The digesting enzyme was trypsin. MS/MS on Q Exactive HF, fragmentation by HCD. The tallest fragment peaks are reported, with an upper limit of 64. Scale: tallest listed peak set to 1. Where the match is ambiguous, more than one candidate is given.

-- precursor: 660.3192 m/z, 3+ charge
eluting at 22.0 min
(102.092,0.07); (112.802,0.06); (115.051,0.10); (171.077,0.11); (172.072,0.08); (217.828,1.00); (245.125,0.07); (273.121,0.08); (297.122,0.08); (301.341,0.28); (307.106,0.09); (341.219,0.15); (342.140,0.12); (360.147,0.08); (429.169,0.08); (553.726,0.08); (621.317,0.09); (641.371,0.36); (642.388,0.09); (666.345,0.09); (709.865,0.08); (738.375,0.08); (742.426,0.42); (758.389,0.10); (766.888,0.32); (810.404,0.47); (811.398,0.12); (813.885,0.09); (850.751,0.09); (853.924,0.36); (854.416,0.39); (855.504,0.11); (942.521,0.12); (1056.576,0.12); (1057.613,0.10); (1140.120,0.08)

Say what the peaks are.
115.051: b2; 172.072: b3; 245.125: a4; 273.121: b4; 341.219: y3; 342.140: b5-H2O; 360.147: b5; 429.169: b6-H2O; 641.371: y6; 666.345: y13++; 709.865: y14++; 738.375: y15++; 742.426: y7; 766.888: y16++; 810.404: y17++; 853.924: y18++; 855.504: y8; 942.521: y9; 1056.576: y10

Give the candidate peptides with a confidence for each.
GGGTSSGGSSSTNSLTGSRPPK (confidence 99%)

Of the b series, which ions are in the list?
b2, b3, b4 and b5.

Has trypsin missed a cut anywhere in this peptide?
It has none.

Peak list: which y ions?
y3, y6, y7, y8, y9, y10, y13, y14, y15, y16, y17 and y18.

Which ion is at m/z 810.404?
The peak at m/z 810.404 is assigned to y17++, which represents the last 17 residues (SGGSSSTNSLTGSRPPK), charge 2+.